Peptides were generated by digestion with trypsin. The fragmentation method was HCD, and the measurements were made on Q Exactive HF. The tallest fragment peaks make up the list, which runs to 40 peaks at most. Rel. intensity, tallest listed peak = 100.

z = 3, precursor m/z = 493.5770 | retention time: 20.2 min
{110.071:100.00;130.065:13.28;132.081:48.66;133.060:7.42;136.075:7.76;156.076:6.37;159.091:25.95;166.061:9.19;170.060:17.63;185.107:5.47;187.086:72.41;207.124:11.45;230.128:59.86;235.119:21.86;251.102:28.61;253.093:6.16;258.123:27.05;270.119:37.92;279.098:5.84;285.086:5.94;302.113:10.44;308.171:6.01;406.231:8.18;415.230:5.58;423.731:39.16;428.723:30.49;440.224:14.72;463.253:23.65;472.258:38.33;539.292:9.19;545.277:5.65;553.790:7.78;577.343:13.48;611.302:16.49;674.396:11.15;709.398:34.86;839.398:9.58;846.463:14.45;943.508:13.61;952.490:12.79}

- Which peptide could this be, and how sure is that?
  AWDYPHGLVGLHN
Confidence: 98%
Also possible: n/a

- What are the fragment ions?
  110.071 is Imm-H; 230.128 is a2; 423.731 is y8(2+); 472.258 is y9(2+); 270.119 is y2; 709.398 is y7; 251.102 is int(DY-CO); 258.123 is b2; 159.091 is Imm-W; 235.119 is int(PH); 611.302 is y11(2+); 440.224 is y4; 846.463 is y8; 943.508 is y9; 207.124 is int(PH-CO); 302.113 is int(WD); 539.292 is y5; 553.790 is y10(2+); 136.075 is Imm-Y; 133.060 is y1; 253.093 is y2-NH3; 308.171 is int(HGL); 279.098 is int(DY); 545.277 is y10-NH3(2+)

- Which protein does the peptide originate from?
  Ubl carboxyl-terminal hydrolase 18 (USP18, Q9UMW8), residues 47 to 59.